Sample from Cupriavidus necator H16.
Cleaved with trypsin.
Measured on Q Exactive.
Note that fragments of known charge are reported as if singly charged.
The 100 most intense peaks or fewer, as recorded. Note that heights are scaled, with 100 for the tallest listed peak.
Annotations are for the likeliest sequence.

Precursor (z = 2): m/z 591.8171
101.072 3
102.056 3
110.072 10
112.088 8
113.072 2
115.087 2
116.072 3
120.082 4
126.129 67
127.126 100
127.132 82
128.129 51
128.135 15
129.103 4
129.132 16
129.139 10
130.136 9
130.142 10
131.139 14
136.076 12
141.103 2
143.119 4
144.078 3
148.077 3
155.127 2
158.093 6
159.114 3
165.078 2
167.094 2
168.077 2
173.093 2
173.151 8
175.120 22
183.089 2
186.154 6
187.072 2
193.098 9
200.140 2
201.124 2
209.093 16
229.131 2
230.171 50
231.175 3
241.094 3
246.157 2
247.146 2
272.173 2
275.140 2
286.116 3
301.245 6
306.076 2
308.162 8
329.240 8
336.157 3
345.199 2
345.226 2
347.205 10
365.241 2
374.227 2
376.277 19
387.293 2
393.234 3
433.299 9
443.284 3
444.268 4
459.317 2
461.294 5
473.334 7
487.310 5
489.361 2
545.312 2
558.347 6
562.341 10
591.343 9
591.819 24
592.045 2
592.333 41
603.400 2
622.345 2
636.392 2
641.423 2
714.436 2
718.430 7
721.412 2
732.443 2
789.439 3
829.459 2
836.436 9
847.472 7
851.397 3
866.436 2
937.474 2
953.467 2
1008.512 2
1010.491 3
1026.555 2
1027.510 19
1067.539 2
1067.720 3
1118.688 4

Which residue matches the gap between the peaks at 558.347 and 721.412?
Difference 163.065, in line with tyrosine (Y) (residue mass 163.063).

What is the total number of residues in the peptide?
Number of residues: 9.

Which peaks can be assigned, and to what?
imm(R-NH3) = 112.088 | reporter ion = 126.129 | reporter ion = 127.126 | reporter ion = 127.132 | reporter ion = 128.129 | reporter ion = 128.135 | reporter ion = 129.132 | reporter ion = 129.139 | reporter ion = 130.136 | reporter ion = 130.142 | reporter ion = 131.139 | imm(Y) = 136.076 | y1-NH3 = 158.093 | y1 = 175.120 | y2-NH3 = 229.131 | tag ion = 230.171 | tag ion M+1 = 231.175 | y2 = 246.157 | y3 = 347.205 | b2 = 374.227 | a3 = 459.317 | b3 = 487.310 | b4 = 558.347 | precursor++ = 591.819 | b5 = 721.412 | b6 = 836.436 | y8 = 866.436 | b7 = 937.474 | b8 = 1008.512

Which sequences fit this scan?
1. [TMT6plex]-SGLAYDTAR (prob. 0.99)